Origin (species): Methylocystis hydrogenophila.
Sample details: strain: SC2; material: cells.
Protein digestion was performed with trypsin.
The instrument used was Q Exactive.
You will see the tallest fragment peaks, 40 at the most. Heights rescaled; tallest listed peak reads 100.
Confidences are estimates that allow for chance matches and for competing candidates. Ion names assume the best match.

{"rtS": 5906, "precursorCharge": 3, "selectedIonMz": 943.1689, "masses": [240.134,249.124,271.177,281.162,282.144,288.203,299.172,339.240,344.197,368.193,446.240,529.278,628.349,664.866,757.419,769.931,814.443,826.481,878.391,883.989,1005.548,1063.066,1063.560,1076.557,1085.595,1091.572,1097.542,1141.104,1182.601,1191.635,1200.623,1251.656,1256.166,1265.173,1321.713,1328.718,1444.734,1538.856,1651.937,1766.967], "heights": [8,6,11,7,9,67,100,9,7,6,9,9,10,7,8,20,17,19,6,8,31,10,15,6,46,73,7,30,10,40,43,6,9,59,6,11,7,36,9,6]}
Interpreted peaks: 288.203 -> y(2) +IR; 757.419 -> y(7); 814.443 -> y(8) +G; 1085.595 -> y(11) +GTL; 1200.623 -> y(12) +D; 1328.718 -> y(13) +K; 664.866 -> y(13) 2+; 1538.856 -> y(15) +PI; 769.931 -> y(15) 2+; 1651.937 -> y(16) +L; 826.481 -> y(16) 2+; 1766.967 -> y(17) +D; 883.989 -> y(17) 2+; 1005.548 -> y(20) 2+ +GSV; 1063.066 -> y(21) 2+ +D; 1091.572 -> y(22) 2+ +G; 1141.104 -> y(23) 2+ +V; 1191.635 -> y(24) 2+ +T; 1265.173 -> y(25) 2+ +F; 1321.713 -> y(26) 2+ +I; 299.172 -> b(3) +NAI; 446.240 -> b(4) +F; 1256.166 -> y(25)-H2O 2+; 281.162 -> b(3)-H2O; 282.144 -> b(3)-NH3; 529.278 -> b(5)-H2O; 628.349 -> b(6)-H2O; 271.177 -> a(3); 249.124 -> internal FT; 339.240 -> internal PIK; 1063.560 -> y(21) 2+ isotope
Leading candidate: NAIFTVGDGSVDLPIKDGTLGPSVADIR
Match confidence: 0.99
Mods: none; Calculated monoisotopic mass: 2826.4763 Da; Backbone bonds with an ion: 16 of 27; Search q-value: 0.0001; From protein: Citrate synthase (EHO51_07570, A0A3G8M712); Position in protein: 5-32; Observed mass: 2826.485 Da; Residues whose order the peaks leave open: N1-A2, G9-V11, P14-I15, G18-L20, P22-D26, I27-R28